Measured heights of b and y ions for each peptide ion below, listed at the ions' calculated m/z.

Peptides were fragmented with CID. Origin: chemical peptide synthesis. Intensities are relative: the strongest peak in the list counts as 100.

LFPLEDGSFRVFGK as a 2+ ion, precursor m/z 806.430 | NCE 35
351.203, 2 (y3)
571.285, 1 (y10^2)
606.372, 2 (y5)
676.354, 100 (y12^2)
715.366, 3 (b6)
749.888, 6 (y13^2)
753.441, 1 (y6)
897.494, 19 (y8)
1012.521, 6 (y9)
1141.564, 5 (y10)
1162.589, 2 (b10)
1254.648, 1 (y11)
1261.658, 3 (b11)
1351.700, 7 (y12)
1408.726, 3 (b12)

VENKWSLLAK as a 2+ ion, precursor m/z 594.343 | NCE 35
218.150, 8 (y2)
229.118, 10 (b2)
331.234, 6 (y3)
343.161, 6 (b3)
423.266, 2 (y7^2)
429.229, 3 (b7^2)
444.318, 6 (y4)
471.256, 7 (b4)
480.287, 100 (y8^2)
485.771, 2 (b8^2)
521.290, 3 (b9^2)
531.350, 23 (y5)
544.809, 15 (y9^2)
657.336, 8 (b5)
717.429, 70 (y6)
744.367, 3 (b6)
845.524, 11 (y7)
857.452, 8 (b7)
959.567, 25 (y8)
970.536, 13 (b8)
1041.573, 11 (b9)
1088.610, 2 (y9)

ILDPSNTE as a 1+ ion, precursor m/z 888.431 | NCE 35
363.151, 1 (y3)
450.183, 2 (y4)
526.287, 4 (b5)
547.236, 100 (y5)
640.330, 23 (b6)
662.263, 44 (y6)
741.378, 49 (b7)
775.347, 2 (y7)

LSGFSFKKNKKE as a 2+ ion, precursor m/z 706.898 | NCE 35
258.145, 1 (b3)
276.155, 9 (y2)
404.250, 4 (y3)
405.213, 2 (b4)
492.245, 1 (b5)
505.277, 5 (b9^2)
518.293, 6 (y4)
569.324, 35 (b10^2)
578.330, 6 (y9^2)
606.840, 23 (y10^2)
633.372, 100 (b11^2)
639.314, 2 (b6)
646.388, 13 (y5)
650.356, 19 (y11^2)
767.409, 5 (b7)
774.483, 10 (y6)
895.504, 9 (b8)
921.552, 7 (y7)
1008.584, 12 (y8)
1009.547, 9 (b9)
1137.641, 22 (b10)
1155.652, 1 (y9)
1212.674, 2 (y10)

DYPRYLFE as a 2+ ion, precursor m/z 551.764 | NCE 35
279.098, 25 (b2)
295.129, 41 (y2)
404.703, 2 (b6^2)
408.213, 2 (y3)
412.719, 77 (y6^2)
478.237, 25 (b7^2)
494.250, 5 (y7^2)
532.251, 4 (b4)
571.276, 4 (y4)
695.315, 3 (b5)
727.377, 3 (y5)
808.399, 51 (b6)
824.430, 100 (y6)
955.467, 35 (b7)

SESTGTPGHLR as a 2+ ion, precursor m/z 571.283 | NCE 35
175.119, 4 (y1)
217.082, 10 (b2)
288.203, 6 (y2)
304.114, 5 (b3)
340.696, 1 (y6^2)
369.206, 5 (y7^2)
405.162, 3 (b4)
419.730, 6 (y8^2)
425.262, 4 (y3)
462.183, 3 (b5)
463.246, 56 (y9^2)
482.283, 6 (y4)
484.228, 1 (b10^2)
527.767, 21 (y10^2)
563.231, 83 (b6)
579.336, 100 (y5)
680.384, 16 (y6)
737.405, 34 (y7)
838.453, 13 (y8)
854.364, 4 (b9)
925.485, 22 (y9)
967.448, 6 (b10)

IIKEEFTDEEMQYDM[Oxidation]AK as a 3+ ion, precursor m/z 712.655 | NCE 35
218.150, 3 (y2)
227.175, 4 (b2)
322.141, 2 (y5^2)
355.270, 2 (b3)
365.185, 7 (y3)
386.171, 8 (y6^2)
431.239, 1 (b7^2)
451.691, 19 (y7^2)
480.212, 49 (y4)
484.313, 4 (b4)
488.753, 4 (b8^2)
516.212, 4 (y8^2)
553.274, 11 (b9^2)
580.734, 4 (y9^2)
613.356, 19 (b5)
617.796, 43 (b10^2)
638.247, 10 (y10^2)
643.276, 100 (y5)
683.316, 42 (b11^2)
688.771, 22 (y11^2)
747.345, 55 (b12^2)
760.424, 16 (b6)
762.305, 15 (y12^2)
771.334, 72 (y6)
826.826, 5 (y13^2)
828.877, 28 (b13^2)
861.472, 12 (b7)
886.390, 14 (b14^2)
891.348, 8 (y14^2)
902.375, 49 (y7)
955.395, 41 (y15^2)
959.908, 20 (b15^2)
976.499, 10 (b8)
995.426, 22 (b16^2)
1011.937, 5 (y16^2)
1031.417, 12 (y8)
1105.541, 12 (b9)
1160.460, 4 (y9)
1234.584, 20 (b10)
1275.487, 2 (y10)
1365.624, 8 (b11)

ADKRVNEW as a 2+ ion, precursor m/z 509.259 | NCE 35
205.097, 26 (y1)
285.672, 3 (b5^2)
315.166, 3 (b3)
334.140, 19 (y2)
342.693, 71 (b6^2)
407.214, 90 (b7^2)
416.227, 100 (y6^2)
448.183, 16 (y3)
471.267, 35 (b4)
473.741, 3 (y7^2)
547.251, 3 (y4)
570.336, 52 (b5)
684.379, 71 (b6)
813.421, 39 (b7)
831.447, 13 (y6)

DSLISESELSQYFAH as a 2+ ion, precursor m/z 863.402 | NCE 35
316.150, 10 (b3)
374.182, 23 (y3)
429.234, 15 (b4)
497.735, 2 (y8^2)
516.266, 4 (b5)
537.246, 63 (y4)
605.772, 1 (y10^2)
645.309, 11 (b6)
649.288, 4 (y11^2)
665.304, 31 (y5)
705.830, 14 (y12^2)
732.341, 9 (b7)
752.336, 100 (y6)
762.372, 10 (y13^2)
974.468, 49 (b9)
994.463, 24 (y8)
1061.500, 25 (b10)
1081.495, 50 (y9)
1189.558, 32 (b11)
1210.537, 18 (y10)
1297.570, 72 (y11)
1352.622, 33 (b12)
1410.654, 7 (y12)
1499.690, 9 (b13)
1570.727, 5 (b14)

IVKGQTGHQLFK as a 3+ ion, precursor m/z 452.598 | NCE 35
147.113, 1 (y1)
213.160, 5 (b2)
294.181, 2 (y2)
336.695, 2 (y5^2)
407.265, 2 (y3)
411.235, 2 (b8^2)
415.730, 2 (y7^2)
475.264, 2 (b9^2)
508.270, 17 (y9^2)
531.806, 4 (b10^2)
535.324, 2 (y4)
572.317, 100 (y10^2)
605.341, 5 (b11^2)
621.851, 25 (y11^2)
672.383, 2 (y5)
729.404, 1 (y6)
1015.532, 1 (y9)

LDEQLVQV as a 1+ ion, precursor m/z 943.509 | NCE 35
358.161, 3 (b3)
458.297, 3 (y4)
486.219, 13 (b4)
586.356, 3 (y5)
599.304, 23 (b5)
698.372, 100 (b6)
715.398, 3 (y6)
826.430, 56 (b7)

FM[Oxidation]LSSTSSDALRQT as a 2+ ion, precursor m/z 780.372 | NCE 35
248.124, 5 (y2)
295.111, 37 (b2)
404.225, 60 (y3)
408.195, 25 (b3)
495.227, 19 (b4)
517.309, 31 (y4)
533.262, 2 (y10^2)
582.259, 6 (b5)
588.346, 36 (y5)
633.320, 9 (y12^2)
656.814, 20 (b12^2)
683.307, 9 (b6)
703.373, 40 (y6)
706.838, 14 (y13^2)
720.843, 100 (b13^2)
770.339, 1 (b7)
790.405, 38 (y7)
857.371, 3 (b8)
877.437, 71 (y8)
972.398, 18 (b9)
978.485, 52 (y9)
1043.435, 10 (b10)
1065.517, 67 (y10)
1152.549, 79 (y11)
1156.519, 25 (b11)
1265.633, 90 (y12)
1312.620, 46 (b12)

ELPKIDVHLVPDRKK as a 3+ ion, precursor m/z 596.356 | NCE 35
216.158, 2 (y3^2)
243.134, 7 (b2)
322.198, 5 (y5^2)
371.732, 2 (y6^2)
428.274, 5 (y7^2)
431.309, 9 (y3)
466.764, 24 (b8^2)
468.282, 3 (b4)
496.804, 5 (y8^2)
523.306, 40 (b9^2)
546.336, 100 (y4)
572.840, 30 (b10^2)
581.366, 7 (b5)
603.851, 3 (y10^2)
621.366, 2 (b11^2)
643.389, 77 (y5)
660.393, 27 (y11^2)
678.880, 26 (b12^2)
696.393, 35 (b6)
724.441, 9 (y12^2)
742.457, 28 (y6)
756.930, 7 (b13^2)
772.967, 97 (y13^2)
795.461, 5 (b7)
820.978, 21 (b14^2)
855.541, 15 (y7)
932.520, 3 (b8)
1045.604, 15 (b9)